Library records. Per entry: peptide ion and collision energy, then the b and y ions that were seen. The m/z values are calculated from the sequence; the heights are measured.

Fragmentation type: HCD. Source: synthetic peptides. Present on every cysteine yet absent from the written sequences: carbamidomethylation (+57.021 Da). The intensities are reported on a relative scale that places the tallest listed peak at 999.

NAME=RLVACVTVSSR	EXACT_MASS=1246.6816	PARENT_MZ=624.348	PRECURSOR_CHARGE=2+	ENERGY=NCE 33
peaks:
175.119, 999 (y1); 262.151, 42 (y2); 270.192, 64 (b2);
300.668, 42 (b5 2+); 349.183, 64 (y3); 350.202, 42 (b6 2+);
369.261, 42 (b3); 400.726, 234 (b7 2+); 440.298, 64 (b4);
448.251, 64 (y4); 549.299, 149 (y5); 600.329, 255 (b5);
648.367, 64 (y6); 699.397, 298 (b6); 800.445, 510 (b7);
808.398, 255 (y7); 879.435, 468 (y8); 899.513, 489 (b8);
978.504, 510 (y9); 986.545, 255 (b9); 1073.577, 383 (b10);
1091.588, 935 (y10)

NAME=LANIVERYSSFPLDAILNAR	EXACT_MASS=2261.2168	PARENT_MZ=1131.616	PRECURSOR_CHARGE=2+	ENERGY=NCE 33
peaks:
175.119, 150 (y1); 299.171, 150 (b3); 412.255, 100 (b4);
657.404, 999 (y6); 796.468, 50 (b7); 811.936, 200 (y14 2+);
982.568, 150 (y9); 1129.636, 50 (y10); 1280.663, 100 (b11);
1303.700, 50 (y12); 1466.764, 100 (y13); 1605.827, 250 (b14)

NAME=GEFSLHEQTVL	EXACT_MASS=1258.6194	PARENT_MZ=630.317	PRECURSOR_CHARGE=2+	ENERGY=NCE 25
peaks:
132.102, 280 (y1); 187.071, 180 (b2); 231.170, 280 (y2);
332.218, 30 (y3); 334.140, 60 (b3); 421.172, 20 (b4);
464.712, 40 (b8 2+); 515.235, 470 (b9 2+); 534.256, 360 (b5);
537.285, 180 (y9 2+); 564.770, 200 (b10 2+); 726.378, 60 (y6);
800.357, 60 (b7); 839.462, 20 (y7); 926.494, 70 (y8);
928.416, 270 (b8); 1029.464, 999 (b9); 1073.563, 100 (y9);
1128.532, 270 (b10)

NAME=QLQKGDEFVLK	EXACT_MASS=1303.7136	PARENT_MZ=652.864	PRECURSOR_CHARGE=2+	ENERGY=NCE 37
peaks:
147.113, 999 (y1); 242.150, 220 (b2); 260.197, 649 (y2);
359.265, 130 (y3); 370.208, 80 (b3); 506.334, 80 (y4);
635.376, 130 (y5); 799.394, 40 (b7); 807.425, 400 (y7);
935.520, 240 (y8); 946.463, 100 (b8); 1045.531, 90 (b9);
1063.578, 100 (y9)